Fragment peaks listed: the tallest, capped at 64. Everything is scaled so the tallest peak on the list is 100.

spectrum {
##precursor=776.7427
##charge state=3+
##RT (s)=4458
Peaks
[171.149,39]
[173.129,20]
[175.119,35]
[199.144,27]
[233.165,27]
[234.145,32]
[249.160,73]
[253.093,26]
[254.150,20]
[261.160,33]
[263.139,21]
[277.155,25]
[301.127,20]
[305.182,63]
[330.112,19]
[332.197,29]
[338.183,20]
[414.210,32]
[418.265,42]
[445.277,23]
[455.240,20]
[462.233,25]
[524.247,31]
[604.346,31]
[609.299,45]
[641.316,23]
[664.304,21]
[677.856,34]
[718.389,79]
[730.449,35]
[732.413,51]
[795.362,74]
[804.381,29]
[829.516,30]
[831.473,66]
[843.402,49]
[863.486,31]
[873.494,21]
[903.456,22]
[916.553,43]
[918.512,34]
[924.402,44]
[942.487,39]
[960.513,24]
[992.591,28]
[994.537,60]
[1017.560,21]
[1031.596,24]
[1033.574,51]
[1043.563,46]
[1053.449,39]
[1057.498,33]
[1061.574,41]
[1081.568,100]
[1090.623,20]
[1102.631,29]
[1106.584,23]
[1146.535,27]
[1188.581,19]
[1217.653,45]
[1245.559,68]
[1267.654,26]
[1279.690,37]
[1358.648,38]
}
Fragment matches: 234.145 (y2) | 305.182 (y3) | 418.265 (y4) | 604.346 (y5) | 718.389 (y6) | 831.473 (y7) | 994.537 (y8) | 1081.568 (y9) | 1267.654 (y10) | 873.494 (b8) | 1061.574 (b10) | 1043.563 (b10-H2O) | 1033.574 (a10) | 254.150 (int PGV)
Peptide candidates: {"AKRPGVYTSTWSYLNWIASK": "99%"}
Mods: none | Elemental formula: C109H162N28O29 | Precursor error: +0.0 ppm | Matched intensity: 30% | Measured neutral mass: 2327.206 Da

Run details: The sample was obtained from Ovis aries. The sample: strain: hair sheep. The peptides result from digestion with trypsin. The instrument was Q Exactive Plus.